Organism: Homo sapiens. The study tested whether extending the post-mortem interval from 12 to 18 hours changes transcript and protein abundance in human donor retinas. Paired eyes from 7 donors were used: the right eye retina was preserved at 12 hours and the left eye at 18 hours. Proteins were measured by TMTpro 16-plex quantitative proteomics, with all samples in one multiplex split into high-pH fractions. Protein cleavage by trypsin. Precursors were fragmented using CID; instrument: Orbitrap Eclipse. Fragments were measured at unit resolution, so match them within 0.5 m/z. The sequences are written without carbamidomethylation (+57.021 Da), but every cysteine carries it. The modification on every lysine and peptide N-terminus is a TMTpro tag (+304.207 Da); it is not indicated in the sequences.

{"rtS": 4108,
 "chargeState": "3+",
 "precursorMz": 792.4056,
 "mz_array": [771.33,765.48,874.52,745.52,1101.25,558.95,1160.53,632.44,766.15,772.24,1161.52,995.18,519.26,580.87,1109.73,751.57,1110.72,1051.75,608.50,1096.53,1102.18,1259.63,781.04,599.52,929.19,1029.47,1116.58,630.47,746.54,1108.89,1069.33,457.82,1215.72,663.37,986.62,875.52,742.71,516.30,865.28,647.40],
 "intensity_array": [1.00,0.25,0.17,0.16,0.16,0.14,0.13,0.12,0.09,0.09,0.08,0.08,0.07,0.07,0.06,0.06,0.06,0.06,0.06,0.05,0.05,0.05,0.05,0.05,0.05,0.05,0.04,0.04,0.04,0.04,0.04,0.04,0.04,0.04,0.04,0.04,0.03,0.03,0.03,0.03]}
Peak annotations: 516.30 = y4, 663.37 = y5 +M[+15.9949], 1029.47 = y8 +DNH, 1160.53 = y9 +M, 580.87 = y9^2, 1259.63 = y10 +V, 630.47 = y10^2, 751.57 = y12^2 +NQ, 929.19 = y15^2 +ILE, 519.26 = b2 +VD, 632.44 = b3 +I, 745.52 = b4 +L, 874.52 = b5 +E, 1116.58 = b7 +NQ, 558.95 = b7^2, 1215.72 = b8 +V, 608.50 = b8^2, 995.18 = b14^2, 1051.75 = b15^2 +L, 1101.25 = b16^2 +V, 746.54 = b4 M+1, 875.52 = b5 M+1, 1161.52 = y9 M+1
Top candidate: VDILENQVMDNHM[+15.9949]ELVR
Probability correct: 0.95
Mods: oxidation on M13
Molecular formula: C94[13C]7H168N26[15N]2O33S2
Precursor error: +0.2 ppm
Matched intensity: 47%
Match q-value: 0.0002
Protein: Glutathione S-transferase Mu 5 (GSTM5, P46439)
Position in protein: 97-113
Measured neutral mass: 2374.195 Da